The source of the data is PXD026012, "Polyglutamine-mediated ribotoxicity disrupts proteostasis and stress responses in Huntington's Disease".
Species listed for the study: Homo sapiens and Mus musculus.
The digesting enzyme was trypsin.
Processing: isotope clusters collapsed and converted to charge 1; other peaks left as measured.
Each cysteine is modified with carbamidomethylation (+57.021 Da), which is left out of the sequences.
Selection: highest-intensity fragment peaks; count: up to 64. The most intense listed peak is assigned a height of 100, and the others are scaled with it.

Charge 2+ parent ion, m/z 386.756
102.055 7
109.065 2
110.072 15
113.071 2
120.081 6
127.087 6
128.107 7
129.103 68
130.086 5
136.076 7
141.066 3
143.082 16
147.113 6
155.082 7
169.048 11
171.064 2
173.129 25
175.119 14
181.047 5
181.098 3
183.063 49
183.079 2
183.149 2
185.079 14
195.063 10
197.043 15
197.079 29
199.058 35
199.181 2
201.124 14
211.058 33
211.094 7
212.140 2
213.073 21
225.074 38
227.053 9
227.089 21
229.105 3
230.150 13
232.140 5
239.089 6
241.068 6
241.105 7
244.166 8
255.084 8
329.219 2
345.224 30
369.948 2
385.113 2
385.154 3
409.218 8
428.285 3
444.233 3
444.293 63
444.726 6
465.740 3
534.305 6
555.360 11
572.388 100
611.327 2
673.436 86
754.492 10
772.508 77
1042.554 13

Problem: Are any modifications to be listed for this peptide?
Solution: The answer is no.

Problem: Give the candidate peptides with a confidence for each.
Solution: VTKVLGR (secure)

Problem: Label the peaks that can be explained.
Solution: 175.12 y1, 232.14 y2, 345.22 y3, 444.29 y4, 572.39 y5, 673.44 y6, 201.12 b2, 329.22 b3, 428.29 b4, 555.36 y5-NH3, 173.13 a2, 772.51 p

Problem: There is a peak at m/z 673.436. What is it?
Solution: m/z 673.436: y6, the last 6 residues (TKVLGR), charge 1+.